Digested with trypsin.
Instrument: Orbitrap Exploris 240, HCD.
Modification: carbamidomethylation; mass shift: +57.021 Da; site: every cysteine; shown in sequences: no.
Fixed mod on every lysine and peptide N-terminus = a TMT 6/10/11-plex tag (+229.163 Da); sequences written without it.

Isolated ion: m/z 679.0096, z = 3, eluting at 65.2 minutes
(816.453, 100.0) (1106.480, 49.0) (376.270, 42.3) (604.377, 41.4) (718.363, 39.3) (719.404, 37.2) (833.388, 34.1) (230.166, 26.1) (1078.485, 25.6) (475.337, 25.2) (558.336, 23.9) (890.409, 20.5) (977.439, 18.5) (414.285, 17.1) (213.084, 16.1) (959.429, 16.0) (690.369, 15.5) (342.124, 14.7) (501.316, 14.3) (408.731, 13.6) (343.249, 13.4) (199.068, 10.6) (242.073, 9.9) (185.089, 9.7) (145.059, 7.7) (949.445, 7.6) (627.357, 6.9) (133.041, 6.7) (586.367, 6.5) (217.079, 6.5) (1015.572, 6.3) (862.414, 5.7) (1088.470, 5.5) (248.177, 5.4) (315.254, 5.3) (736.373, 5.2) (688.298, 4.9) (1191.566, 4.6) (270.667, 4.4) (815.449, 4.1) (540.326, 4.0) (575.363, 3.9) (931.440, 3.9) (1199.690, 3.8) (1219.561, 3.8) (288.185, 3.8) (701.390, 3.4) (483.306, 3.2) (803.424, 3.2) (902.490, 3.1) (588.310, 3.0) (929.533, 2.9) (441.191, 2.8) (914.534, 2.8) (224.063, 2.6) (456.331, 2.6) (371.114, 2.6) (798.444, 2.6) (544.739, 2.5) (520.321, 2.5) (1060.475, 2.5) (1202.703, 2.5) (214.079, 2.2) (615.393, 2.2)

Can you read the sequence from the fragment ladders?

The neutral mass of the precursor (m/z 679.0096, 3+) is 2034.007 Da.

For the y series, read from the C-terminus and start from water plus a proton (19.018):
y1 376.270: +357.252 = K(+229.16)
y2 475.337: +99.067 = V
y3 604.377: +129.040 = E
y4 719.404: +115.027 = D
y5 816.453: +97.049 = P
y6 929.533: +113.080 = L/I
What remains between the final y ion and the whole peptide (MH+)? 1105.48 = a stretch that the mass alone does not identify

b series from the N-terminal end, starting value H+ (1.007):
b1 343.249: +342.242 = L/I with the terminal +229.16
b2 414.285: +71.036 = A
b3 501.316: +87.031 = S
b4 558.336: +57.020 = G
b5 718.363: +160.027 = C(+57.02)
b6 833.388: +115.025 = D
b7 890.409: +57.021 = G
b8 977.439: +87.030 = S
b9 1106.480: +129.041 = E
b10 1219.561: +113.081 = L/I

LASGCDGSEIPDEVK matches; calculated mass 2034.035 Da. The mass differences alone cannot distinguish L from I.

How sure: near certain
Fragment assignments: 816.453 y5, 1106.480 b9, 376.270 y1, 604.377 y3, 718.363 b5, 719.404 y4, 833.388 b6, 230.166 intact tag, 1078.485 a9, 475.337 y2, 558.336 b4, 890.409 b7, 977.439 b8, 414.285 b2, 213.084 int. PD, 959.429 b8-H2O, 690.369 a5, 342.124 int. PDE, 501.316 b3, 408.731 y5 2+, 343.249 b1, 199.068 int. SE-H2O, 185.089 int. PD-CO, 145.059 int. SG, 949.445 a8, 133.041 imm C(cam), 586.367 y3-H2O, 217.079 int. SE, 862.414 a7, 1088.470 b9-H2O, 315.254 a1, 1191.566 a10, 540.326 b4-H2O, 1219.561 b10, 701.390 y4-H2O, 483.306 b3-H2O, 929.533 y6, 441.191 int. PDEV, 798.444 y5-H2O